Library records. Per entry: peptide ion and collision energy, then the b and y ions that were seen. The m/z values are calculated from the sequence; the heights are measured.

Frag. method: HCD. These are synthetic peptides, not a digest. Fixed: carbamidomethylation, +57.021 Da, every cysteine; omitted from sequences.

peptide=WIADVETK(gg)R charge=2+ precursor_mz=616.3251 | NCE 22
175.119[3] "y_1+",300.171[35] "b_2+",371.208[8] "b_3+",417.257[2] "y_2+",466.743[5] "y_7++",
486.235[5] "b_4+",518.305[5] "y_3+",523.285[4] "y_8++",585.303[5] "b_5+",647.347[18] "y_4+",
714.346[2] "b_6+",746.416[12] "y_5+",861.442[17] "y_6+",932.480[100] "y_7+",1045.564[6] "y_8+",
1057.531[2] "b_8+"

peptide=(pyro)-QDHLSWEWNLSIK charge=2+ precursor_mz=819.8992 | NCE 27
147.113[23] "y_1+",260.197[20] "y_2+",347.229[29] "y_3+",364.125[97] "b_3+",460.313[10] "y_4+",
477.209[65] "b_4+",564.241[53] "b_5+",574.356[16] "y_5+",706.870[14] "y_11++",750.321[10] "b_6+",
760.435[29] "y_6+",879.363[25] "b_7+",889.478[38] "y_7+",1075.557[45] "y_8+",1162.589[100] "y_9+",
1179.485[14] "b_9+",1275.673[24] "y_10+",1292.569[11] "b_10+"

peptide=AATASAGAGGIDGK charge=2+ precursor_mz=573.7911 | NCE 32
143.081[29] "b_2+",147.113[9] "y_1+",204.134[20] "y_2+",244.129[30] "b_3+",315.166[5] "b_4+",
319.161[24] "y_3+",373.196[3] "y_9++",402.198[6] "b_5+",416.712[9] "y_10++",432.245[4] "y_4+",
473.235[3] "b_6+",489.267[11] "y_5+",502.754[20] "y_12++",530.257[2] "b_7+",538.273[2] "y_13++",
546.288[30] "y_6+",617.325[19] "y_7+",674.347[89] "y_8+",715.337[2] "b_10+",745.384[52] "y_9+",
832.416[100] "y_10+",903.453[38] "y_11+",1004.501[28] "y_12+",1075.538[2] "y_13+"

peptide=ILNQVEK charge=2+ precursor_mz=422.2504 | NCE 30
147.113[18] "y_1+",227.175[29] "b_2+",276.155[9] "y_2+",365.708[2] "y_6++",375.224[16] "y_3+",
503.282[9] "y_4+",617.325[100] "y_5+",730.409[80] "y_6+"

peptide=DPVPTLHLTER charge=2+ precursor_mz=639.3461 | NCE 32
175.119[5] "y_1+",213.087[31] "b_2+",312.155[16] "b_3+",328.180[3] "y_5++",384.722[4] "y_6++",
405.209[4] "y_3+",409.208[1] "b_4+",435.246[5] "y_7++",483.772[87] "y_8++",518.293[7] "y_4+",
533.306[6] "y_9++",581.833[4] "y_10++",655.352[14] "y_5+",768.436[7] "y_6+",869.484[8] "y_7+",
966.537[100] "y_8+",1065.605[4] "y_9+"

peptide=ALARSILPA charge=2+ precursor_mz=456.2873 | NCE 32
185.128[2] "b_2+",187.108[100] "y_2+",300.192[2] "y_3+",412.267[3] "b_4+",499.299[4] "b_5+",
612.383[27] "b_6+",725.467[73] "b_7+",727.446[7] "y_7+"

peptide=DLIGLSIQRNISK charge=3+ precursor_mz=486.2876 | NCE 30
147.113[12] "y_1+",229.118[27] "b_2+",234.145[14] "y_2+",429.761[4] "y_7++",473.277[15] "y_8++",
529.819[14] "y_9++",558.330[100] "y_10++",614.872[83] "y_11++",617.373[4] "y_5+",745.432[7] "y_6+",
858.516[6] "y_7+",945.548[9] "y_8+",996.584[2] "b_9+",1058.632[2] "y_9+",1115.653[2] "y_10+"